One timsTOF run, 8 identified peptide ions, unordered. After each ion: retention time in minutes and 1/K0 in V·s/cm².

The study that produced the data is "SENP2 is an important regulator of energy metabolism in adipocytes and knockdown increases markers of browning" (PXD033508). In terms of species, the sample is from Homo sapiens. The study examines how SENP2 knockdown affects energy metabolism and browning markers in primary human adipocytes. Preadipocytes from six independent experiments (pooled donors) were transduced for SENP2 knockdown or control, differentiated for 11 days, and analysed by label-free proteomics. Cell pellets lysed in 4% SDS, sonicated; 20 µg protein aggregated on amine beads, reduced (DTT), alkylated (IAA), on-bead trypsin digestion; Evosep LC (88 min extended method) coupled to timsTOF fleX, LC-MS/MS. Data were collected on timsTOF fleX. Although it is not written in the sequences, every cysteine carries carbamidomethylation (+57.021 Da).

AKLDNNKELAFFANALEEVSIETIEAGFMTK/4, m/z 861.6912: 80.6 min, 1/K0 0.947
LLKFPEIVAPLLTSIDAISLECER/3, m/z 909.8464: 80.3 min, 1/K0 0.999
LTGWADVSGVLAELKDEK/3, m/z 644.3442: 71.0 min, 1/K0 0.914
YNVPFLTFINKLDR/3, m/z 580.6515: 77.8 min, 1/K0 0.806
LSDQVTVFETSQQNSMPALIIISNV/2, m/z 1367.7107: 80.4 min, 1/K0 1.363
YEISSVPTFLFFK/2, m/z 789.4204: 78.9 min, 1/K0 1.022
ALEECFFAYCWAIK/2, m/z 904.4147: 72.0 min, 1/K0 1.073
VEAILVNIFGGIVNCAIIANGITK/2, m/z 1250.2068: 80.9 min, 1/K0 1.370